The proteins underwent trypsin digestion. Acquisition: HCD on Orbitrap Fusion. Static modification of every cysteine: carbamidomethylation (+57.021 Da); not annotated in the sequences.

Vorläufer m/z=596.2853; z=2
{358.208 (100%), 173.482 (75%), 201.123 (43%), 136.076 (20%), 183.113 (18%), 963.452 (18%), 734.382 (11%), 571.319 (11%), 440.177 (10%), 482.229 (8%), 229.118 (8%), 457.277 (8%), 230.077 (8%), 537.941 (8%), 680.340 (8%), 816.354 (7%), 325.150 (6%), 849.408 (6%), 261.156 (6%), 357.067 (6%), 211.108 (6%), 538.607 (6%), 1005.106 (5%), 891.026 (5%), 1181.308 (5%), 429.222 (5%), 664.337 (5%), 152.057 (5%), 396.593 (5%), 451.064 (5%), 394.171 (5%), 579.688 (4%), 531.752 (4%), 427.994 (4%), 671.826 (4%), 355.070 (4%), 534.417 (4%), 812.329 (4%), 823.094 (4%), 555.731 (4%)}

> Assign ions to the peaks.
261.16	y3
358.21	y4
457.28	y5
571.32	y6
734.38	y7
849.41	y8
963.45	y9
482.23	y9++
229.12	b2
211.11	b2-H2O
325.15	b3-H2O
440.18	b4-H2O
816.35	b7-H2O
201.12	a2
230.08	int ND
136.08	Y immonium

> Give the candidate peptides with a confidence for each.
{"EVNDYNVPGGK": "99%"}

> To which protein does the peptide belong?
Uncharacterized protein (CHLRE_03g207700v5, A8IX41), residues 55 to 65.

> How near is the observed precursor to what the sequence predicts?
Computed m/z 596.2857, giving -0.6 ppm error.